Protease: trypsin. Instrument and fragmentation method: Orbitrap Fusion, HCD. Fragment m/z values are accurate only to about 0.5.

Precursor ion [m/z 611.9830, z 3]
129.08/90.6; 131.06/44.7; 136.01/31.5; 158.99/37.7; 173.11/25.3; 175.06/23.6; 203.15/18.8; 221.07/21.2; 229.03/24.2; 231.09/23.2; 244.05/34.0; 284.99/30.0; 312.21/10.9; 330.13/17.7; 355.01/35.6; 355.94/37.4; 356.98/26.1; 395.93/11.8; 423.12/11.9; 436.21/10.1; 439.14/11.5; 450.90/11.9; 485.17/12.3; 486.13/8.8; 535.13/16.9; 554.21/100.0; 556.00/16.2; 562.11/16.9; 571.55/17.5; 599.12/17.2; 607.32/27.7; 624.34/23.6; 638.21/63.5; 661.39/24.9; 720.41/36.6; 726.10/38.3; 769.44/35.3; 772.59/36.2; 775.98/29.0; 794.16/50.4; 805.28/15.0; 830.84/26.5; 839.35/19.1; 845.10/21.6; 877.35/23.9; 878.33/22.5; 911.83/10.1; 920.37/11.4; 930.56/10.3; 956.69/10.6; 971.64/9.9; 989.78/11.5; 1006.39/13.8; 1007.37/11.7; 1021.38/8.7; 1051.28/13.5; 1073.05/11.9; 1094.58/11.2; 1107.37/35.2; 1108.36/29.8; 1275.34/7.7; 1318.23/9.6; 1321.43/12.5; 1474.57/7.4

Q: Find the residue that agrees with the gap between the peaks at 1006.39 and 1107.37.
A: They sit 100.98 apart, and that matches threonine (T) (residue mass 101.05).

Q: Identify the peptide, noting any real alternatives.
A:
- GVQVETITEGDGRTFPK: 99%

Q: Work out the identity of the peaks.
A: 129.08: a2 or y1-H2O, 244.05: y2, 284.99: b3, 439.14: y8^2+, 485.17: a5, 554.21: y10^2+, 661.39: y12^2+, 726.10: y13^2+, 839.35: y15^2+, 877.35: y8, 1006.39: y9, 1107.37: y10, 1108.36: y10 13C, 1321.43: y12

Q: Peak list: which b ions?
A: b3.

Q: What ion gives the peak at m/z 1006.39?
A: That peak, m/z 1006.39, is y9: the last 9 residues (EGDGRTFPK), charge 1+.

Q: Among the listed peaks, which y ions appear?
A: y2, y8, y9, y10, y12, y13 and y15.